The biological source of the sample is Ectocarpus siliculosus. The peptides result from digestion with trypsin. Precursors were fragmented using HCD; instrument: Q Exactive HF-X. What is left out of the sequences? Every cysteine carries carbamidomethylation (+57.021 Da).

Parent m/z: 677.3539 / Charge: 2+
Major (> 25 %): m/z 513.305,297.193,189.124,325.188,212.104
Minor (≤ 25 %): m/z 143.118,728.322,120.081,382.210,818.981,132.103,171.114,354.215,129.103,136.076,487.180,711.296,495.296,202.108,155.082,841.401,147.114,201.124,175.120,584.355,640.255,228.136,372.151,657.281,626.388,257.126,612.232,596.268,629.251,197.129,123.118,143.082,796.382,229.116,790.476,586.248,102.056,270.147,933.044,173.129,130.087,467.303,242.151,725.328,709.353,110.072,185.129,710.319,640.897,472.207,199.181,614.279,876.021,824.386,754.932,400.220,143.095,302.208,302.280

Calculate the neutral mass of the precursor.
1352.693 Da. Working: subtract the proton mass 1.00728 from the m/z, then multiply by 2.

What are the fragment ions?
132.10 y1
189.12 y2
302.21 y3
513.31 y6
626.39 y7
143.08 b2
242.15 b3
472.21 b5
657.28 b7
728.32 b8
841.40 b9
171.11 y2-H2O
640.26 b7-NH3
710.32 b8-H2O
711.30 b8-NH3
824.39 b9-NH3
212.10 internal-PGG
228.14 internal-GGL
257.13 internal-ANA
325.19 internal-IPGG
372.15 internal-DANA
382.21 internal-PGGLG

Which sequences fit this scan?
AAVDDANAIPGGLGL [very high, 99%]

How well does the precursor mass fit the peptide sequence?
The expected m/z is 677.3541, making the error -0.3 ppm.

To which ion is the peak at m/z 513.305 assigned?
Assignment for m/z 513.305: y6, i.e. the last 6 residues (PGGLGL), charge 1+.